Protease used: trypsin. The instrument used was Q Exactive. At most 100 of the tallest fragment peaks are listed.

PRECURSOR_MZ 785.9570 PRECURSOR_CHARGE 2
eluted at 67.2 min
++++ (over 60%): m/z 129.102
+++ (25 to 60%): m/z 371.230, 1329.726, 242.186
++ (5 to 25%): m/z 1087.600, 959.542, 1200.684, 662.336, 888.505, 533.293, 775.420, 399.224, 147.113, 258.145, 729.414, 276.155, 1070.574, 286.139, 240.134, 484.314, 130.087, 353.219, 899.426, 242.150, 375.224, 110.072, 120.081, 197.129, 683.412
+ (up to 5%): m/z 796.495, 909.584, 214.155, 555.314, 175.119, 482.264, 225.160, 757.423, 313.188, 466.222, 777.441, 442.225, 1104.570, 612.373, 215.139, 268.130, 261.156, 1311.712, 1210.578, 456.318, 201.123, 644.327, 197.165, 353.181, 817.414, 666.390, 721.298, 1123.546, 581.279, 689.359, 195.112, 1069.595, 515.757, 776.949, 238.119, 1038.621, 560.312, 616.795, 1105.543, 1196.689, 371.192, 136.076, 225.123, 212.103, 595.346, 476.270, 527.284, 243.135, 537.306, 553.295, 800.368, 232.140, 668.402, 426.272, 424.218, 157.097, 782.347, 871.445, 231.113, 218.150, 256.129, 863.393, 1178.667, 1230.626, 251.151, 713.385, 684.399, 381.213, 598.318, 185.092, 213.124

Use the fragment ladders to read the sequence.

Precursor record: m/z 785.9570 | charge 2+ | neutral mass 1569.899 Da.

Reading from the C-terminal end, the y series starts at water plus a proton (19.018):
y1 147.113: +128.095 = K
y2 276.155: +129.042 = E
y3 375.224: +99.069 = V
y4 476.270: +101.046 = T
y5 533.293: +57.023 = G
y6 662.336: +129.043 = E
y7 775.420: +113.084 = L/I
y8 888.505: +113.085 = L/I
y9 959.542: +71.037 = A
y10 1087.600: +128.058 = Q
y11 1200.684: +113.084 = L/I
y12 1329.726: +129.042 = E
Gap between the last y ion and the whole peptide (MH+): 241.18 = a gap that may be K + L/I (this step gives no order)

Reading the b ions from the N-terminus, with a proton (1.007) as the start:
b2 242.186: +241.179 = a gap that may be K + L/I (this step gives no order)
b3 371.230: +129.044 = E
b4 484.314: +113.084 = L/I
b5 612.373: +128.059 = Q
b6 683.412: +71.039 = A
b7 796.495: +113.083 = L/I
b8 909.584: +113.089 = L/I
b9 1038.621: +129.037 = E
b11 1196.689: +158.068 = a gap that may be A + S, or G + T (this step gives no order)
Beyond the last b ion, up to the whole peptide (MH+, less water): 356.21 = residues not identified by this step

So far the sequence reads <241.179>ELQALLEGTVEK, with masses in place of the unread parts. L is written for L/I.

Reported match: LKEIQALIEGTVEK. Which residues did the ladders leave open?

241.179: LK, 241.179 by calculation
Its calculated mass is 1569.898 Da, and the precursor gives 1569.899.

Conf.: firm, 99%
Peak annotations: 129.102 (y1-H2O) | 371.230 (b3) | 1329.726 (y12) | 242.186 (b2) | 1087.600 (y10) | 959.542 (y9) | 1200.684 (y11) | 662.336 (y6) | 888.505 (y8) | 533.293 (y5) | 775.420 (y7) | 147.113 (y1) | 258.145 (y2-H2O) | 729.414 (y13++) | 276.155 (y2) | 1070.574 (y10-NH3) | 484.314 (b4) | 130.087 (y1-NH3) | 353.219 (b3-H2O) | 242.150 (internal-IQ) | 375.224 (y3) | 683.412 (b6) | 796.495 (b7) | 909.584 (b8) | 214.155 (internal-IQ-CO) | 225.160 (b2-NH3) | 313.188 (internal-IQA) | 777.441 (prec-NH3++) | 612.373 (b5) | 215.139 (internal-EI-CO) | 1311.712 (y12-H2O) | 456.318 (a4) | 201.123 (internal-TV) | 644.327 (y6-H2O) | 353.181 (internal-EIQ-H2O) | 1069.595 (y10-H2O) | 776.949 (prec-H2O++) | 1038.621 (b9) | 1196.689 (b11) | 371.192 (internal-EIQ) | 225.123 (internal-EI-H2O) | 595.346 (b5-NH3) | 476.270 (y4) | 243.135 (internal-EI) | 426.272 (internal-IQAL)